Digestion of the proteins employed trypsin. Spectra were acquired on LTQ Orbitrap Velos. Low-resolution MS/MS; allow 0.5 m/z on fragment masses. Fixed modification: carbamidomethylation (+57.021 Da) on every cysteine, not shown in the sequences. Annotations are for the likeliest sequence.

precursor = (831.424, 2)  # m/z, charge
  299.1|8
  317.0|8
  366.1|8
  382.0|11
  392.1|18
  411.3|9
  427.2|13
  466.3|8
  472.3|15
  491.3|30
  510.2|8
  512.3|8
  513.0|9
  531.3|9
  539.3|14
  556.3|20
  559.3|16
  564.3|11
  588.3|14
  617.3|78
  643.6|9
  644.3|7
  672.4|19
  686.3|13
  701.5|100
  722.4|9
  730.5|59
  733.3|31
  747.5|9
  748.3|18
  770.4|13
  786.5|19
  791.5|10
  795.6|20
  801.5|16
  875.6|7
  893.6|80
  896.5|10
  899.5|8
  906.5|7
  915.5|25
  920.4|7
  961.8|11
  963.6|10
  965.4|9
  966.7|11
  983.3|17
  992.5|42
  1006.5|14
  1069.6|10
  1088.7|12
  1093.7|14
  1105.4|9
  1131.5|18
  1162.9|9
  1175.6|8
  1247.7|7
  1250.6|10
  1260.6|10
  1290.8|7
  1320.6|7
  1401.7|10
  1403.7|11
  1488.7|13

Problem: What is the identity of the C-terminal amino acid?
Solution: Arginine, R.

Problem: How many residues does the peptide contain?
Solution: Number of residues: 15.

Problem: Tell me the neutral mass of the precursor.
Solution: The expression (m/z − 1.00728) × 2 evaluates to 1660.833 Da.

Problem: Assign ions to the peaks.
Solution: y5 = 617.3, y13(2+) = 701.5, y6 = 730.5, y7-H2O = 875.6, y7 = 893.6, y8 = 992.5, y9 = 1093.7, y11 = 1247.7, b12 = 1260.6, y13 = 1401.7

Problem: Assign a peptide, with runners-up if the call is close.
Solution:
  EMPGPGTVYLSQNLR (very high, 99%)

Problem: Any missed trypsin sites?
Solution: Missed sites: 0.

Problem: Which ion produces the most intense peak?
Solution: The peak at m/z 701.5 belongs to y13(2+), i.e. the last 13 residues (PGPGTVYLSQNLR), charge 2+.

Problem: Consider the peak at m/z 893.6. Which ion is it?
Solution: For m/z 893.6, the assignment is y7: the last 7 residues (YLSQNLR), charge 1+.

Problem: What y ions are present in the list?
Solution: y5, y6, y7, y8, y9, y11 and y13.